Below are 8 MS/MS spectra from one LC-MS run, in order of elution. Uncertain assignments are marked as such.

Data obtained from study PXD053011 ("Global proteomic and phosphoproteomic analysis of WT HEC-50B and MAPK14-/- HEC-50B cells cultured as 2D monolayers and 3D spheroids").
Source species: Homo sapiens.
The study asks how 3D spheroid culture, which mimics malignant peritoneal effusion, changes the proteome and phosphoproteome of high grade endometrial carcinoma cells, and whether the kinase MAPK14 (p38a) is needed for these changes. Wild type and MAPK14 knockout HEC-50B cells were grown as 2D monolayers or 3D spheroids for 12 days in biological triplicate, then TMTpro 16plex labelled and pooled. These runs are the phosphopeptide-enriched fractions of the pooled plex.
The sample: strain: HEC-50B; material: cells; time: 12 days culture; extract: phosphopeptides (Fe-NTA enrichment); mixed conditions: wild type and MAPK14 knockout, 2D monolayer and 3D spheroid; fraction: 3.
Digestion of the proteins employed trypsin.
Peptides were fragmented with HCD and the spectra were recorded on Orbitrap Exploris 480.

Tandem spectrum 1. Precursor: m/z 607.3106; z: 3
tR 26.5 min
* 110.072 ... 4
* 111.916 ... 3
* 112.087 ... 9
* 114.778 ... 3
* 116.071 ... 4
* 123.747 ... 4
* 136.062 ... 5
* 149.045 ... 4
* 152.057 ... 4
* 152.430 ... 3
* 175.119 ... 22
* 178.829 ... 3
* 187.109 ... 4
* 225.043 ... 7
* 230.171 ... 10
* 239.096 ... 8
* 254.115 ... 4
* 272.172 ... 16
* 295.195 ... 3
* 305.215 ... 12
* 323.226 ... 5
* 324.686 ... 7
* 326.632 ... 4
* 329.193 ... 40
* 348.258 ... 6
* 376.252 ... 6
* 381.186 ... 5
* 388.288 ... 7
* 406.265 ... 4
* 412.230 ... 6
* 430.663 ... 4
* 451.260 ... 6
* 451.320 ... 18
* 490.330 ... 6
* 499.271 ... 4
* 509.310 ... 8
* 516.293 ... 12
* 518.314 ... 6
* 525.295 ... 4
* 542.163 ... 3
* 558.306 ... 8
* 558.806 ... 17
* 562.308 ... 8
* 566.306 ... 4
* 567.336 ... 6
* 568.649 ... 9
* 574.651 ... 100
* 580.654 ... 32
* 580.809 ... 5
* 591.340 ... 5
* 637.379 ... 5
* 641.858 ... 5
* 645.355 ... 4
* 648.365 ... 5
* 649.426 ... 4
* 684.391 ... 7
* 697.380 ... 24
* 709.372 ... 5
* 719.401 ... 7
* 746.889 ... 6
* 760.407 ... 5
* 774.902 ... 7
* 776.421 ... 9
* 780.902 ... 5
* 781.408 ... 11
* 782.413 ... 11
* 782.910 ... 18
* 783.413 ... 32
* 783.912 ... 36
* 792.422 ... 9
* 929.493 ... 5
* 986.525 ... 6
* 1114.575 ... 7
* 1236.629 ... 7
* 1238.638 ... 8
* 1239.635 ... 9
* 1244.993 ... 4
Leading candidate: (tmtpro)-ASQGAGPSRPPT(ph)PGR (99%)
Elemental formula: C67[13C]7H124N23[15N]2O26P | Error: +2.0 ppm | Intensity explained: 36% | Measured neutral mass: 1818.910 Da
What each peak is: R-17 immonium 112.09, y1 175.12, intact tag 305.22, y3 329.19, a1 348.26, b1 376.25, y4-98 412.23, b9^2+ 558.81, y12-98^2+ 566.31, parent-98^3+ 574.65, b3 591.34, b4 648.37, b12-98^2+ 697.38, b5 719.40, b6 776.42

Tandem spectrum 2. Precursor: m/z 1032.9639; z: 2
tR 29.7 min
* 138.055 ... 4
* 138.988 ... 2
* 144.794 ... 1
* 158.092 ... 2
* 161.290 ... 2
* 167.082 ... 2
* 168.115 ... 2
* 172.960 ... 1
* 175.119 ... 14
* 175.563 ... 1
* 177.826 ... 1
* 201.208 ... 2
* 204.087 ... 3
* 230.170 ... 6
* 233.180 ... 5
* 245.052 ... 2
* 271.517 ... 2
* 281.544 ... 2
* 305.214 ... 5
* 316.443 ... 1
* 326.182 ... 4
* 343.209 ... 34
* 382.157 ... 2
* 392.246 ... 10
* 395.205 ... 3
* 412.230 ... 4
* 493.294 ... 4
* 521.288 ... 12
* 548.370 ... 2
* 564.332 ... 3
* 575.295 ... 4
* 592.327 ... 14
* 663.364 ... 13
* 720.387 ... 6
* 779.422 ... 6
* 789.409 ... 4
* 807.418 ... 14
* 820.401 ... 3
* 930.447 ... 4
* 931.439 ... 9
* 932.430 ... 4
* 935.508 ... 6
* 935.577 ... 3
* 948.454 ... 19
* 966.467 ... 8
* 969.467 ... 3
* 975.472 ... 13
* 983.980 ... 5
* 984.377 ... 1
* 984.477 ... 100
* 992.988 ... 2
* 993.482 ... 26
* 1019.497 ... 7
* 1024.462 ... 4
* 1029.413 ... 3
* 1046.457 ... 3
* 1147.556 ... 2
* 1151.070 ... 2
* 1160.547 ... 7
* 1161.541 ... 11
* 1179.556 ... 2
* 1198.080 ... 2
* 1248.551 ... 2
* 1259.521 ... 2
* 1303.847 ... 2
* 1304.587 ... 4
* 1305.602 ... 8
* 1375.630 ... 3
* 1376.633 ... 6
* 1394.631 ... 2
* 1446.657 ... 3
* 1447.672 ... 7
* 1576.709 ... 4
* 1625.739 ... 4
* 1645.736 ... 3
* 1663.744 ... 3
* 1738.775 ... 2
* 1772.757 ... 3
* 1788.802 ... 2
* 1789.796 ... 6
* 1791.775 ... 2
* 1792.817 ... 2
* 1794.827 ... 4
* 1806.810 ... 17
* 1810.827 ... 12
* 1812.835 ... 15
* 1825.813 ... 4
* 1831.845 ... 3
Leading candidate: (tmtpro)-SEAAGSPDQGSTYS(ph)PAR (98%)
Elemental formula: C76[13C]7H131N22[15N]2O35P | Error: +0.5 ppm | Intensity explained: 36% | Measured neutral mass: 2063.913 Da
What each peak is: y1-17 158.09, y1 175.12, intact tag 305.21, y3-17 326.18, y3 343.21, b1 392.25, y4-98 412.23, a2 493.29, b2 521.29, a3 564.33, y5-98 575.30, b3 592.33, b4 663.36, b5 720.39, a6 779.42, b6-18 789.41, b6 807.42, y8-98 820.40, y9-98 948.45, parent-98^2+ 983.98, b8 1019.50, y9-17 1029.41, b9 1147.56, y13-98 1304.59, b12-17 1375.63, y15-98 1446.66, b16-98 1792.82

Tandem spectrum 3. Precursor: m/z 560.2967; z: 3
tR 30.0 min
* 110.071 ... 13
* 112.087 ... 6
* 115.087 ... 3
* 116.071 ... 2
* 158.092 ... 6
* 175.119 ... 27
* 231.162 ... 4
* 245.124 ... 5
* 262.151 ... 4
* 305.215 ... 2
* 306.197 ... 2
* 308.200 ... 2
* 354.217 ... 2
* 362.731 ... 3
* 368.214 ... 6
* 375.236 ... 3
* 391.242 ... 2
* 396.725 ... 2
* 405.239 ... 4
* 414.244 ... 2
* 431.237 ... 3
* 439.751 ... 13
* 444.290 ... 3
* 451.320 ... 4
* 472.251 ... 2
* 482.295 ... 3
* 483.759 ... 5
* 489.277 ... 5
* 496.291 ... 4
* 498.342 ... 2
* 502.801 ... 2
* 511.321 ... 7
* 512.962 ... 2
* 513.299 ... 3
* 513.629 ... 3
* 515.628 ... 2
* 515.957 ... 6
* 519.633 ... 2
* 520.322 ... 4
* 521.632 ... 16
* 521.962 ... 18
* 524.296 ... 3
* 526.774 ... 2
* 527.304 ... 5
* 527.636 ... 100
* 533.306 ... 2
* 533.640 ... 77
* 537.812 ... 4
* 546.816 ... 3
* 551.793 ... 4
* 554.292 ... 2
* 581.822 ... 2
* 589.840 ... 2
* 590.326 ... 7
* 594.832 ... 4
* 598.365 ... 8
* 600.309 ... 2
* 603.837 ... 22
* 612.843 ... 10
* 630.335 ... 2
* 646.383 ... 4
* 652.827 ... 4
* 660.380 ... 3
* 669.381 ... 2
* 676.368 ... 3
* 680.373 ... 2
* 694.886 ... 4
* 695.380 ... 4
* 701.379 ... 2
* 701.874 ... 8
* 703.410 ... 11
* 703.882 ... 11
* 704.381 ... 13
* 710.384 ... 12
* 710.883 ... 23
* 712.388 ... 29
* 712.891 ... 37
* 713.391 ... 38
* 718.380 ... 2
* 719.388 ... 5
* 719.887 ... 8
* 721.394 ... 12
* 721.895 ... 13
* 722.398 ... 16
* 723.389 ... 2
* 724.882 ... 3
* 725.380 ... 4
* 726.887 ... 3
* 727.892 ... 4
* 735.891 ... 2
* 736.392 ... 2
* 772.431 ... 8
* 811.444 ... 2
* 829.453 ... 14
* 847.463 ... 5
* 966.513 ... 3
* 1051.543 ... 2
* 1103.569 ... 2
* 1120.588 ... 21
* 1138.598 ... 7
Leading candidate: (tmtpro)-RPGHGS(ph)LTNISR (99%)
Elemental formula: C61[13C]7H117N22[15N]2O23P | Error: +2.7 ppm | Intensity explained: 39% | Measured neutral mass: 1677.868 Da
What each peak is: H immonium 110.07, R-17 immonium 112.09, y1-17 158.09, y1 175.12, b1^2+ 231.16, y2-17 245.12, y2 262.15, intact tag 305.22, b3^2+ 308.20, b4-17^2+ 368.21, y3 375.24, b5-17^2+ 396.73, b5^2+ 405.24, b6-98^2+ 439.75, y4-17 472.25, y9-98^2+ 483.76, y4 489.28, b7-98^2+ 496.29, parent-98^3+ 527.64, b8-98^2+ 546.82, parent-18^3+ 554.29, y5 590.33, b3-17 598.37, b9-98^2+ 603.84, b9^2+ 652.83, b10-98^2+ 660.38, y6 703.41, y7-98 772.43, y8-98 829.45, y9-98 966.51, y11-98 1120.59

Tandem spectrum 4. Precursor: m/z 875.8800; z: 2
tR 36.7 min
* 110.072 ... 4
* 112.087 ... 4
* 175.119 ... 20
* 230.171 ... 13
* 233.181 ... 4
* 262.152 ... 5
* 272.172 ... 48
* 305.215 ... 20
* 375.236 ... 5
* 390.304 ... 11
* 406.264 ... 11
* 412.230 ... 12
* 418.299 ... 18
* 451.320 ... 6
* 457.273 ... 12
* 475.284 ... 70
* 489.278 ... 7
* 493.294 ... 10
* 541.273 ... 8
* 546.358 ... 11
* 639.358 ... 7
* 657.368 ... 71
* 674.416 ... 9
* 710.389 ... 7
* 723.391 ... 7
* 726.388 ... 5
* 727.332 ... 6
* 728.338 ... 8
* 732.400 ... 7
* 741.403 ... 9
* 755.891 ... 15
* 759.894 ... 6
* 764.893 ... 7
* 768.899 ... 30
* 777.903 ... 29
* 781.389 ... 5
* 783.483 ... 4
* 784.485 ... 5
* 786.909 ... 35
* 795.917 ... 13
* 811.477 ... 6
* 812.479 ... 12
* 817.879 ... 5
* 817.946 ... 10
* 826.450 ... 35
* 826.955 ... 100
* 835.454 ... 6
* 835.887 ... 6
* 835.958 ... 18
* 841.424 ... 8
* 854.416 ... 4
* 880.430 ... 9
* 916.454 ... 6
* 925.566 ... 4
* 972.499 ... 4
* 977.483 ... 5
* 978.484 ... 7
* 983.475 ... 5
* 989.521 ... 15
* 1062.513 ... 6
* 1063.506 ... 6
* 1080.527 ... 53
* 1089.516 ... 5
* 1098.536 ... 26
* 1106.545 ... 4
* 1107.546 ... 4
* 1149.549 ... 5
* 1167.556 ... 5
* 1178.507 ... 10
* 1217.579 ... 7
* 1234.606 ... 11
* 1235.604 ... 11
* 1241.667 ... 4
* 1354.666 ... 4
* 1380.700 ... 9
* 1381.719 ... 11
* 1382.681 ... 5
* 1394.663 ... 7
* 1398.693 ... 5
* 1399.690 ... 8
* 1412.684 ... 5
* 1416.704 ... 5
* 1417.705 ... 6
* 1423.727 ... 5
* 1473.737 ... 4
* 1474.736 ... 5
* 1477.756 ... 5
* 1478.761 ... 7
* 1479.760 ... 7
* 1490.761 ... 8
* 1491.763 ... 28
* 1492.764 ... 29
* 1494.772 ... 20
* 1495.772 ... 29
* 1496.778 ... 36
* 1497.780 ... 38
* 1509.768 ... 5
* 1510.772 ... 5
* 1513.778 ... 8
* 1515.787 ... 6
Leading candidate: (tmtpro)-TS(ph)PPC(cam)S(ph)PANLSR (98%)
Elemental formula: C60[13C]7H114N18[15N]2O28P2S | Error: -1.6 ppm | Intensity explained: 22% | Measured neutral mass: 1749.745 Da
What each peak is: R-17 immonium 112.09, y1 175.12, y2 262.15, intact tag 305.22, y3 375.24, b1 406.26, b2-98 475.28, y4 489.28, y6-18 639.36, y6 657.37, y7-98 726.39, y9-98 983.48, y10-98 1080.53, y10 1178.51

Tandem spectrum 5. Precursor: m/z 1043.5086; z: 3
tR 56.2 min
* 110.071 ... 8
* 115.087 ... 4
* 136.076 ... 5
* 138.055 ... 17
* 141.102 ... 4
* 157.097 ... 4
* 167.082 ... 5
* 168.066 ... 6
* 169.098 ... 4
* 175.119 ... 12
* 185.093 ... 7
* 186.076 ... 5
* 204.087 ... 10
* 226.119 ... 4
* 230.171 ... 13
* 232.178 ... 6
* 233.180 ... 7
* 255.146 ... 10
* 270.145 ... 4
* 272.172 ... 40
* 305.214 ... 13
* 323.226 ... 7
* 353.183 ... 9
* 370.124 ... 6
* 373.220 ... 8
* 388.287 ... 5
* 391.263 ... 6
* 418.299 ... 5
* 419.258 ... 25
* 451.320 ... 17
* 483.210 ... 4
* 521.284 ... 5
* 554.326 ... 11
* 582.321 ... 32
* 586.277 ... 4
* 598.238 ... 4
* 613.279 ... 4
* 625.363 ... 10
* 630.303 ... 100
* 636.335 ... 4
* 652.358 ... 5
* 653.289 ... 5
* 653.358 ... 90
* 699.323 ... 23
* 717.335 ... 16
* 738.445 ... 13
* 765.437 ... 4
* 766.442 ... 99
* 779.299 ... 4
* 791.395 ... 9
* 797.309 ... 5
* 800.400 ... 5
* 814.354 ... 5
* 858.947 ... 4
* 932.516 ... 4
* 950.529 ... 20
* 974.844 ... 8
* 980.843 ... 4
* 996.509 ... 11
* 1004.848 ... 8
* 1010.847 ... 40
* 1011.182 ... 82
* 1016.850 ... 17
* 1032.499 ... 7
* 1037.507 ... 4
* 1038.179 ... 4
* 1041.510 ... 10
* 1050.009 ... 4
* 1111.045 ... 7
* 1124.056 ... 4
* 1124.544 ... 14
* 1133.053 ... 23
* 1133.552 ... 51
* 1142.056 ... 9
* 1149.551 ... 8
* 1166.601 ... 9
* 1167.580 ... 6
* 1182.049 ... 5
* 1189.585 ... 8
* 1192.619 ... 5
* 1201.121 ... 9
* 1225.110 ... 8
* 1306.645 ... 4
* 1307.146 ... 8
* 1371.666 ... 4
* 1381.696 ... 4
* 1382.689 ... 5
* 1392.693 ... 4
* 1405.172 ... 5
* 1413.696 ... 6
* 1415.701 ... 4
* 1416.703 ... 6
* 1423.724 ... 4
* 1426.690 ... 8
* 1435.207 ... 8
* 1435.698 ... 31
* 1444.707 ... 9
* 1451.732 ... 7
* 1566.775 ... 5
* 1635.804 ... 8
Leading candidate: (tmtpro)-NYALPSPATTEGGSLTPVRDS(ph)PC(cam)TPR (70%) / (tmtpro)-NYALPSPATTEGGS(ph)LTPVRDSPC(cam)TPR (5%) / (tmtpro)-NYALPSPAT(ph)TEGGSLTPVRDSPC(cam)TPR (5%) / other (20%)
Measured neutral mass: 3127.504 Da
What each peak is (first sequence): Y immonium 136.08, int. PA-28 141.10, int. PS-28 157.10, int. PS-18 167.08, int. PA 169.10, y1 175.12, int. PS 185.09, y2-17 255.15, int. PAT 270.15, y2 272.17, intact tag 305.21, int. PSPA 353.18, y3 373.22, a1 391.26, b1 419.26, a2 554.33, b2 582.32, y5-17 613.28, a3 625.36, y5 630.30, b3-17 636.34, b3 653.36, y6-98 699.32, a4 738.45, b4 766.44, y6-18 779.30, y15-98^2+ 791.40, y6 797.31, y7-98 814.35, b6-18 932.52, b6 950.53, parent-98^3+ 1010.85, parent-98^3+ iso1 1011.18, parent-18^3+ 1037.51, y22-98^2+ 1133.05, y22-98^2+ iso1 1133.55, b20^2+ 1166.60, y22^2+ 1182.05, y23-98^2+ 1189.59, b21-98^2+ 1201.12, y24-98^2+ 1225.11, y25-98^2+ 1306.65, y25-98^2+ iso1 1307.15

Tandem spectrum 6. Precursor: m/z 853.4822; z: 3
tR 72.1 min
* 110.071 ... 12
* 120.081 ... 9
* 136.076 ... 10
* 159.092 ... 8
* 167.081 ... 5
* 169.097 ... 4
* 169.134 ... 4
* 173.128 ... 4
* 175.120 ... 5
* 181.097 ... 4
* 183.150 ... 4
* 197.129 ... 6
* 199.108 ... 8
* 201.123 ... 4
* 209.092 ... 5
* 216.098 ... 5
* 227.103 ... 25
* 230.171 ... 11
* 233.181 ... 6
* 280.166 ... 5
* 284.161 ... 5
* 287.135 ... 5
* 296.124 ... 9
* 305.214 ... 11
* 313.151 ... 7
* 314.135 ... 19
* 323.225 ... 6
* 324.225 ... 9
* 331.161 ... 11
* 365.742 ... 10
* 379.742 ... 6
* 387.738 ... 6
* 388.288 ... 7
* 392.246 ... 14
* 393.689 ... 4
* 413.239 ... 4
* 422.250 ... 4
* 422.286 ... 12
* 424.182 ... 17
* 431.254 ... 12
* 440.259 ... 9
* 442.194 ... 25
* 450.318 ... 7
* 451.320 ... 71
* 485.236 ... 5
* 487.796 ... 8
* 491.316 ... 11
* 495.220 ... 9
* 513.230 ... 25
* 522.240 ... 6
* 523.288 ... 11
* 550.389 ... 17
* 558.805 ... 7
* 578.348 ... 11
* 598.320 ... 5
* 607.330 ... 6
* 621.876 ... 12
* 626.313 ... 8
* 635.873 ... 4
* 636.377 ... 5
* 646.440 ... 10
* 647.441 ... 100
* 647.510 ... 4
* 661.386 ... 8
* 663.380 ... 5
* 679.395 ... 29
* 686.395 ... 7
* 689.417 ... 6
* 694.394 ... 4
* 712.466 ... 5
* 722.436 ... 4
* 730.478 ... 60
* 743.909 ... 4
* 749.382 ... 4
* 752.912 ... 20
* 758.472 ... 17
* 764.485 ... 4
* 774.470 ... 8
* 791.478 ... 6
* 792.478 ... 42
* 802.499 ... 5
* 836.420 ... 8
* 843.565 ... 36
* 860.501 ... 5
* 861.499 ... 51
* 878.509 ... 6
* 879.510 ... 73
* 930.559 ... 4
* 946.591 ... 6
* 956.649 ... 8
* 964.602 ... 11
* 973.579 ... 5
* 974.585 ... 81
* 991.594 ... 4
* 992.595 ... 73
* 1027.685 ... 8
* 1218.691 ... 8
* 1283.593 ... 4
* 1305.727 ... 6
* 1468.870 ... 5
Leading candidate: (tmtpro)-SVSTLSLPESQALLT(ph)PVK(tmtpro) (99%)
Elemental formula: C99[13C]14H195N22[15N]4O37P | Error: -0.7 ppm | Intensity explained: 70% | Measured neutral mass: 2557.425 Da
What each peak is: int. PV-28 169.13, int. LS-28 173.13, int. PV 197.13, int. PE-28 199.11, int. LS 201.12, int. PE-18 209.09, int. SQ 216.10, int. PE 227.10, int. SQA 287.14, int. PES-18 296.12, intact tag 305.21, int. PES 314.14, y3^2+ 324.23, y4-98^2+ 365.74, b1 392.25, y5-98^2+ 422.29, int. PESQ 442.19, y1 451.32, b2 491.32, int. PESQA 513.23, y2 550.39, b3 578.35, int. PESQAL 626.31, y3 647.44, b4-18 661.39, b4 679.40, y4-98 730.48, a5 764.49, b5-18 774.47, y12-98^2+ 791.48, b5 792.48, y5-98 843.57, b6-18 861.50, b6 879.51, y6-98 956.65, a7 964.60, b7-18 974.59, b7 992.60, y7-98 1027.69, b9 1218.69, b10 1305.73, y11-98 1468.87

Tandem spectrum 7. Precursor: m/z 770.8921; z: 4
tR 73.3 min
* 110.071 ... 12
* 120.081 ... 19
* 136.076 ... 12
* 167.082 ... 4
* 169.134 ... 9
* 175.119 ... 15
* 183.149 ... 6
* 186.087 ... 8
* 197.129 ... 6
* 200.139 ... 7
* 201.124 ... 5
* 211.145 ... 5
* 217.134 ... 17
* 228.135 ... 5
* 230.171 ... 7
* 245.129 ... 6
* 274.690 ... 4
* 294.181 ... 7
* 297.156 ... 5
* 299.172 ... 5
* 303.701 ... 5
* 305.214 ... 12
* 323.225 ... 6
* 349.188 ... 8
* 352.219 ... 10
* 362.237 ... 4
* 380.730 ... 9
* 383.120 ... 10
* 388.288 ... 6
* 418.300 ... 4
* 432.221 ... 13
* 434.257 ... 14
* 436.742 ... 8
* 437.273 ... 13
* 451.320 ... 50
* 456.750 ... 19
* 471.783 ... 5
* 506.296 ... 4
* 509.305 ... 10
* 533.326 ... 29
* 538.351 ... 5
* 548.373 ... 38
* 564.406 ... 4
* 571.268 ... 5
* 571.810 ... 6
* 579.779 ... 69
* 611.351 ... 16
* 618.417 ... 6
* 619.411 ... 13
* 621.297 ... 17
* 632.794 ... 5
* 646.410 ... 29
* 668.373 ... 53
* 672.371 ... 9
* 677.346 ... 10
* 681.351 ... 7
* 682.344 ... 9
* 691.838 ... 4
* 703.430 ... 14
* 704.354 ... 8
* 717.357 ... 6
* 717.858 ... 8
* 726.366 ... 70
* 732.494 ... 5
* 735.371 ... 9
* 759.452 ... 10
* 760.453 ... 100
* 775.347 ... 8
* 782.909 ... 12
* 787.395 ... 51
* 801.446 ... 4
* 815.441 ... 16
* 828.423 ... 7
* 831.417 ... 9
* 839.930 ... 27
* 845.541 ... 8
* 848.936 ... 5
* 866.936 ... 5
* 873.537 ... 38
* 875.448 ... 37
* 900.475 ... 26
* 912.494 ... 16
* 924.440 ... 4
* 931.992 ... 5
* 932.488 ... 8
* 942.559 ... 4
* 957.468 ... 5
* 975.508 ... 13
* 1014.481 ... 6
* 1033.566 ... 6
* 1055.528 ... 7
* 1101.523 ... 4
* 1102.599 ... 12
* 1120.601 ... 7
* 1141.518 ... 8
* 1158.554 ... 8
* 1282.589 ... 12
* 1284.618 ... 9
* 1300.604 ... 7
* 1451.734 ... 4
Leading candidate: (tmtpro)-EVIGGLC(cam)SLANIPLT(ph)PETQRDQER (99%)
Elemental formula: C121[13C]7H216N35[15N]2O46PS | Error: +1.9 ppm | Intensity explained: 48% | Measured neutral mass: 3079.539 Da
What each peak is: y1 175.12, int. IP-28 183.15, int. AN 186.09, int. NI-28 200.14, int. SL 201.12, int. IP 211.15, int. NI 228.14, int. LAN 299.17, intact tag 305.21, y3 432.22, b1 434.26, b2 533.33, y9-17^2+ 571.27, y9^2+ 579.78, a3 618.42, y10-98^2+ 621.30, b3 646.41, b4 703.43, y12-98^2+ 726.37, b5 760.45, y12^2+ 775.35, y13-98^2+ 782.91, y14-98^2+ 839.93, a6 845.54, b6 873.54, y15-98^2+ 875.45, y15^2+ 924.44, y16-98^2+ 931.99, y16-98^2+ iso1 932.49, y17-98^2+ 975.51, b7 1033.57, y18-98^2+ 1055.53, b8-18 1102.60, b8 1120.60, y9-17 1141.52, y9 1158.55, y12-98 1451.73

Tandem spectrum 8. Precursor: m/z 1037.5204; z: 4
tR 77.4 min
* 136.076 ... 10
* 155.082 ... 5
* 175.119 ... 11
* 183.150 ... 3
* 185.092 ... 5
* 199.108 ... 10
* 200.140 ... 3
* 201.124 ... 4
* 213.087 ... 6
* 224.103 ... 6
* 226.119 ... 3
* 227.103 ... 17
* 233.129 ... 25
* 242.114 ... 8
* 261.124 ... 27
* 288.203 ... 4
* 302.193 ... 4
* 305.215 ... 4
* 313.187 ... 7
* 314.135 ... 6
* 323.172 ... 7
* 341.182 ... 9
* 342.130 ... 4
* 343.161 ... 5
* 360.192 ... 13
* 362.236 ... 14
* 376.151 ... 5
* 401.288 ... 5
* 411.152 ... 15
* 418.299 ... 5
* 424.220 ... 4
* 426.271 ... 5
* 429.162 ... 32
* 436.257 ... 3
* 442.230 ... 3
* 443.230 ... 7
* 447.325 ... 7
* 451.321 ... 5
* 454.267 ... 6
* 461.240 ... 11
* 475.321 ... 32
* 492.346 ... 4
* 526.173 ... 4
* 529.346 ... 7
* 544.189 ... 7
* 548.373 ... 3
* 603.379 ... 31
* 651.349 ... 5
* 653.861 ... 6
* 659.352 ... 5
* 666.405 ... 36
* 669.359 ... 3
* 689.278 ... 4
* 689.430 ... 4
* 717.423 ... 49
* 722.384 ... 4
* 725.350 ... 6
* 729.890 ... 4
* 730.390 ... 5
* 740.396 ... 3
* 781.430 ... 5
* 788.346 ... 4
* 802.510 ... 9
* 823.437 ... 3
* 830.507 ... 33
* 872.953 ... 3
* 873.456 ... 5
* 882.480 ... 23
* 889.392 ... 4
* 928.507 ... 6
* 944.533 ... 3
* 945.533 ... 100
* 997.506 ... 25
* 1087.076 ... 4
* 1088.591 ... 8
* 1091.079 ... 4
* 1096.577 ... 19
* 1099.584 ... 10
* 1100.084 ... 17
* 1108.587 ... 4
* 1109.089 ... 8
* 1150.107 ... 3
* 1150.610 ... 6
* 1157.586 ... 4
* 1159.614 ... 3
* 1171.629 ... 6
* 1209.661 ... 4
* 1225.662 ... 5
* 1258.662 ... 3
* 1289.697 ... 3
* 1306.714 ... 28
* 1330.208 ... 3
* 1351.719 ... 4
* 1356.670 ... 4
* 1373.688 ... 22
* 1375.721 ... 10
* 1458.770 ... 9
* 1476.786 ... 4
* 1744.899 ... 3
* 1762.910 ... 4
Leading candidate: (tmtpro)-GIQNIDPESDPYVTPGSVLGGTATS(ph)PIVDTDHQLLR (95%)
Elemental formula: C171[13C]7H286N45[15N]2O64P | Error: +1.0 ppm | Intensity explained: 76% | Measured neutral mass: 4146.052 Da
What each peak is: Y immonium 136.08, int. PG 155.08, y1 175.12, int. DP-28 185.09, int. TP 199.11, int. VT 201.12, int. DP 213.09, int. PGS-18 224.10, int. PE 227.10, int. PY-28 233.13, int. PGS 242.11, int. PY 261.12, y2 288.20, intact tag 305.22, int. PES 314.14, int. PGSV 341.18, int. DPE 342.13, int. NID 343.16, int. PYV 360.19, b1 362.24, int. DPY 376.15, y3 401.29, int. DPES 429.16, a2 447.33, int. PGSVL 454.27, int. PYVT 461.24, b2 475.32, y4 529.35, b3 603.38, y11^2+ 653.86, y5 666.41, int. PESDPY 689.28, a4 689.43, b4 717.42, y6 781.43, a5 802.51, b5 830.51, y7 882.48, b6-17 928.51, b6 945.53, y8 997.51, y9 1096.58, y22-98^2+ 1108.59, y22-98^2+ iso1 1109.09, y22^2+ 1157.59, b8 1171.63, y10 1209.66, b9 1258.66, y11-17 1289.70, y11 1306.71, b10-17 1356.67, b10 1373.69, y13-98 1476.79, y17-98 1762.91